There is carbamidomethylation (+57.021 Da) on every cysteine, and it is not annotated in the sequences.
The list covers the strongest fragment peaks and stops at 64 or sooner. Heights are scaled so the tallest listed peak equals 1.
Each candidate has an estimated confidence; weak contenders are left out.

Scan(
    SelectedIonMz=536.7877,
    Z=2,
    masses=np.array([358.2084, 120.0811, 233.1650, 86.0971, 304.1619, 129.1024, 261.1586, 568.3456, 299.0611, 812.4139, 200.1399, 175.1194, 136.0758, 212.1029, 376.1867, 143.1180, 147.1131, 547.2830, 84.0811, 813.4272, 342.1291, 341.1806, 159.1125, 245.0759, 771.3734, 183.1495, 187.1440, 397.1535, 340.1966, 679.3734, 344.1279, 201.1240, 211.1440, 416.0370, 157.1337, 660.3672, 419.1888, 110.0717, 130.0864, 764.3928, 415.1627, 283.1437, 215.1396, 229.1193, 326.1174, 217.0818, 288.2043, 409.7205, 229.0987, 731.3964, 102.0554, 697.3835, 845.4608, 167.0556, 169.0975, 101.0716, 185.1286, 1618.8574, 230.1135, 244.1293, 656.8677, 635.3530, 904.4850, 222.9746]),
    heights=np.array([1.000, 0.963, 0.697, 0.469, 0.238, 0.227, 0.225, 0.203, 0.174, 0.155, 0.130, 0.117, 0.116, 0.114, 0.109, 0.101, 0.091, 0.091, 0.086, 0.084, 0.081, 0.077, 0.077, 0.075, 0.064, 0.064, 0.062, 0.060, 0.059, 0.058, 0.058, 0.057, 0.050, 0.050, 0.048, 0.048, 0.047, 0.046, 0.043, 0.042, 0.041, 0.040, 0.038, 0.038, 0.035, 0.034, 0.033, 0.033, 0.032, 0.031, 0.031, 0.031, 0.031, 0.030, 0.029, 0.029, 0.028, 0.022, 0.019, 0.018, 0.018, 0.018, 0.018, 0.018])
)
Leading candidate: FLDEPIPNK - 0.99
Modifications: none; Formula: C50H77N11O15; Monoisotopic mass: 1071.5601 Da; Precursor mass error: +0.7 ppm; Backbone bonds with an ion: 6 of 8; Measured neutral mass: 1071.561 Da; Specificity: one end was not made by the enzyme; Order not fixed by the main ion series: F1-L2, P5-I6
Peak assignments: immonium K-NH3 at 84.08 | immonium L/I at 86.10 | immonium E at 102.06 | immonium F at 120.08 | y1-H2O at 129.10 | y1-NH3 at 130.09 | y1 at 147.11 | int(PI-CO) at 183.15 | int(LD-CO) at 201.12 | int(PI) at 211.14 | int(PN) at 212.10 | int(DE-CO) at 217.08 | int(LD) at 229.12 | a2 at 233.17 | y2-NH3 at 244.13 | int(DE) at 245.08 | b2 at 261.16 | y6-H2O++ at 340.20 | y3-NH3 at 341.18 | int(DEP) at 342.13 | y3 at 358.21 | b3 at 376.19 | y5 at 568.35 | y6-H2O at 679.37 | y6 at 697.38 | b7 at 812.41

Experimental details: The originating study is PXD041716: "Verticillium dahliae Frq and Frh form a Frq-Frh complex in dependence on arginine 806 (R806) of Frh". The sample analysed here came from Verticillium dahliae JR2. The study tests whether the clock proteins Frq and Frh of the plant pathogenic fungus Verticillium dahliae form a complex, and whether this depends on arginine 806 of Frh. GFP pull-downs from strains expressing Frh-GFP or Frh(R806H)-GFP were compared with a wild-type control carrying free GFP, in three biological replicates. Conditions of this sample: strain: JR2; material: mycelium; medium: simulated xylem medium; time: 2 days; extract: GFP pull-down eluate. Cleavage enzyme: trypsin. Tandem mass spectra were obtained on Q Exactive HF. The peak lists were processed by MaxQuant, which moves fragments of known charge to their 1+ m/z.